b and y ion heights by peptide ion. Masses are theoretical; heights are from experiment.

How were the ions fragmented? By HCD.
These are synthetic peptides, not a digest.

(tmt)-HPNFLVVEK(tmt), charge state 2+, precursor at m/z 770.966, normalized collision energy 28
367.229 100 b(1)
376.276 12 y(1)
469.276 1 b(6)^2
505.318 9 y(2)
578.325 2 b(3)
587.855 4 y(8)^2
604.387 12 y(3)
703.455 8 y(4)
725.393 4 b(4)
816.539 5 y(5)
838.477 5 b(5)
937.546 5 b(6)
963.608 3 y(6)
1036.614 3 b(7)
1077.651 3 y(7)
1165.657 4 b(8)
1174.703 68 y(8)

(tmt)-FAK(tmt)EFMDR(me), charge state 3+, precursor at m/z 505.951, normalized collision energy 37
189.135 100 y(1)
304.162 3 y(2)
377.239 12 b(1)
403.270 7 b(3)^2
435.202 3 y(3)
448.276 6 b(2)
467.792 25 b(4)^2
534.789 5 y(6)^2
541.326 18 b(5)^2
570.308 14 y(7)^2
582.270 9 y(4)
606.846 8 b(6)^2
664.360 43 b(7)^2
711.313 3 y(5)

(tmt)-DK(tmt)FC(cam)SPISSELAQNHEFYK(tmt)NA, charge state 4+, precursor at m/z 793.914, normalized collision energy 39
345.197 35 b(1)
351.731 9 b(2)^2
425.265 13 b(3)^2
505.281 33 b(4)^2
548.797 74 b(5)^2
561.356 31 y(3)
569.298 6 y(7)^2
597.323 14 b(6)^2
653.865 64 b(7)^2
697.381 37 b(8)^2
702.455 7 b(2)
724.419 36 y(4)
725.042 4 b(15)^3
740.897 26 b(9)^2
805.418 100 b(10)^2
861.960 31 b(11)^2
871.488 41 y(5)
897.479 19 b(12)^2
961.508 7 b(13)^2
1000.530 29 y(6)
1009.554 4 b(4)
1018.530 5 b(14)^2
1096.586 12 b(5)
1137.589 8 y(7)
1251.632 4 y(8)

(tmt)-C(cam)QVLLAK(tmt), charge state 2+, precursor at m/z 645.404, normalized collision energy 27
376.276 81 y(1)
390.201 82 b(1)
447.313 91 y(2)
518.259 58 b(2)
560.397 81 y(3)
617.328 94 b(3)
673.481 100 y(4)
730.412 70 b(4)
772.549 37 y(5)
843.496 52 b(5)
900.608 31 y(6)
914.533 34 b(6)

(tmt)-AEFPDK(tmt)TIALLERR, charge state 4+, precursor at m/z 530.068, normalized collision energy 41
166.114 56 y(2)^2
175.119 100 y(1)
230.635 2 y(3)^2
287.177 7 y(4)^2
301.207 2 b(1)
331.220 34 y(2)
343.719 8 y(5)^2
379.238 8 y(6)^2
435.780 5 y(7)^2
460.263 8 y(3)
573.347 15 y(4)
624.355 61 b(7)^2
648.384 16 b(13)^3
680.897 16 b(8)^2
686.431 13 y(5)
716.416 25 b(9)^2
757.468 13 y(6)
772.958 8 b(10)^2
829.500 3 b(11)^2
870.552 3 y(7)
894.021 10 b(12)^2

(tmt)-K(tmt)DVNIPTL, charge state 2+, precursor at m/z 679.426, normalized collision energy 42
233.150 14 y(2)
330.202 13 y(3)
458.287 100 b(4)^2
514.829 10 b(5)^2
563.355 2 b(6)^2
587.428 4 b(1)
702.455 12 b(2)
801.523 4 b(3)
915.566 24 b(4)
1028.651 2 b(5)

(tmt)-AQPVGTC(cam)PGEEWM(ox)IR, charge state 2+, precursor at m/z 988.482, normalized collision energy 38
175.119 20 y(1)
288.203 7 y(2)
301.207 89 b(1)
429.266 100 b(2)
517.242 1 y(8)^2
526.319 8 b(3)
621.318 3 y(4)
625.387 17 b(4)
682.409 7 b(5)
750.360 2 y(5)
783.456 10 b(6)
943.487 16 b(7)
1033.477 2 y(8)
1097.561 2 b(9)
1226.604 6 b(10)
1351.577 1 y(11)
1355.646 5 b(11)
1547.698 1 y(13)

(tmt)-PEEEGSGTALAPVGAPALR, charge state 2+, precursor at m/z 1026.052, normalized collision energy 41
175.119 100 y(1)
288.203 11 y(2)
327.223 5 b(1)
456.266 69 b(2)
527.330 13 y(5)
584.352 14 y(6)
585.308 42 b(3)
714.351 34 b(4)
771.372 23 b(5)
780.473 24 y(8)
851.510 16 y(9)
858.404 21 b(6)
915.426 26 b(7)
964.594 8 y(10)
1016.473 45 b(8)
1035.631 6 y(11)
1087.510 49 b(9)
1193.700 6 y(13)
1200.595 21 b(10)
1271.632 9 b(11)
1280.732 5 y(14)
1337.754 13 y(15)
1466.796 6 y(16)

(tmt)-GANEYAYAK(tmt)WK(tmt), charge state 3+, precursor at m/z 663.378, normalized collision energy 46
287.192 35 b(1)
358.229 28 b(2)
376.276 53 y(1)
460.310 3 y(3)^2
472.272 47 b(3)
495.829 4 y(4)^2
562.355 54 y(2)
577.360 3 y(5)^2
601.314 100 b(4)
612.879 3 y(6)^2
694.411 2 y(7)^2
713.890 5 b(9)^2
764.378 56 b(5)
815.953 2 y(9)^2
835.415 53 b(6)
919.613 7 y(3)
990.650 6 y(4)
998.478 25 b(7)
1069.515 15 b(8)
1153.713 5 y(5)
1224.750 4 y(6)
1387.814 1 y(7)

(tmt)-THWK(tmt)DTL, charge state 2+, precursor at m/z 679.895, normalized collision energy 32
331.218 19 b(1)
468.277 12 b(2)
506.311 14 b(4)^2
514.790 7 y(6)^2
563.824 100 b(5)^2
614.348 15 b(6)^2
654.356 6 b(3)
705.434 10 y(4)
891.514 11 y(5)
1028.573 11 y(6)

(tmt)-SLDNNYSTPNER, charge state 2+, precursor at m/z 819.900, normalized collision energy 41
175.119 92 y(1)
304.162 12 y(2)
317.202 71 b(1)
418.204 2 y(3)
430.286 29 b(2)
515.257 60 y(4)
545.313 100 b(3)
616.305 14 y(5)
659.356 30 b(4)
703.337 23 y(6)
773.399 70 b(5)
866.400 19 y(7)
936.462 30 b(6)
980.443 14 y(8)
1023.494 21 b(7)
1094.486 71 y(9)
1124.542 13 b(8)
1209.513 20 y(10)
1322.597 15 y(11)

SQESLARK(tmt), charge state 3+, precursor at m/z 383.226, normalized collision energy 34
216.098 12 b(2)
266.692 2 y(2)^2
302.211 9 y(3)^2
358.753 6 y(4)^2
376.276 12 y(1)
402.269 38 y(5)^2
466.790 100 y(6)^2
530.819 9 y(7)^2